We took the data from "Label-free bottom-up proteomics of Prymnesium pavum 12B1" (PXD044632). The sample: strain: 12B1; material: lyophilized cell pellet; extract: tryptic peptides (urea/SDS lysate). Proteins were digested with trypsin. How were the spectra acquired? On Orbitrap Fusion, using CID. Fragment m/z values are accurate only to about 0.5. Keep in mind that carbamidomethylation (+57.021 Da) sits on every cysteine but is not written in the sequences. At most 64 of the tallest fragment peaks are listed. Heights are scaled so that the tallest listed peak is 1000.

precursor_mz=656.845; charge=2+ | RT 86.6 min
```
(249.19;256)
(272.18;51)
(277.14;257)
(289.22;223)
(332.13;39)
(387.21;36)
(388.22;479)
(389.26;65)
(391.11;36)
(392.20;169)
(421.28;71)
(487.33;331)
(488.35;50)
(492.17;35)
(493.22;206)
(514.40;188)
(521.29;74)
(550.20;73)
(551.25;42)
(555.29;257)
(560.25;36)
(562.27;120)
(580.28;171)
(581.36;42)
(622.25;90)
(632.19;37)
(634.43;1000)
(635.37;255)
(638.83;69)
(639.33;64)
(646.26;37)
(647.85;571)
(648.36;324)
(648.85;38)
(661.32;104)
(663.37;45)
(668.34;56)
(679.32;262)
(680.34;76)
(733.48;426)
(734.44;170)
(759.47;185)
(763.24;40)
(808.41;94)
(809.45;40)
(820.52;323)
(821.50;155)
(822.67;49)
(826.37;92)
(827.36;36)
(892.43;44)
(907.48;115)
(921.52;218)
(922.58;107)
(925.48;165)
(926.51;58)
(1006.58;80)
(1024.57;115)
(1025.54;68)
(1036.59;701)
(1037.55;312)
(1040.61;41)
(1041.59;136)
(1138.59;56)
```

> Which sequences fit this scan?
YLDTSVFVVNR (secure, 99%)

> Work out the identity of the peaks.
289.22 = y2, 388.22 = y3, 487.33 = y4, 634.43 = y5, 733.48 = y6, 820.52 = y7, 921.52 = y8, 1036.59 = y9, 277.14 = b2, 392.20 = b3, 493.22 = b4, 580.28 = b5, 679.32 = b6, 826.37 = b7, 925.48 = b8, 1024.57 = b9, 1138.59 = b10, 272.18 = y2-NH3, 562.27 = b5-H2O, 661.32 = b6-H2O, 808.41 = b7-H2O, 907.48 = b8-H2O, 1006.58 = b9-H2O, 249.19 = a2, 647.85 = p-H2O(2+), 389.26 = y3 13C, 488.35 = y4 13C, 581.36 = b5 13C, 635.37 = y5 13C, 680.34 = b6 13C, 734.44 = y6 13C, 809.45 = b7-H2O 13C, 821.50 = y7 13C, 827.36 = b7 13C, 922.58 = y8 13C, 926.51 = b8 13C, 1025.54 = b9 13C, 1037.55 = y9 13C

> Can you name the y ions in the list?
y2, y3, y4, y5, y6, y7, y8 and y9.

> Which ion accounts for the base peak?
Peak m/z 634.43 -> y5: the last 5 residues (FVVNR), charge 1+.

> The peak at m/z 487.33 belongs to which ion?
m/z 487.33 is due to y4, that is, the last 4 residues (VVNR), charge 1+.

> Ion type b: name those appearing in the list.
b2, b3, b4, b5, b6, b7, b8, b9 and b10.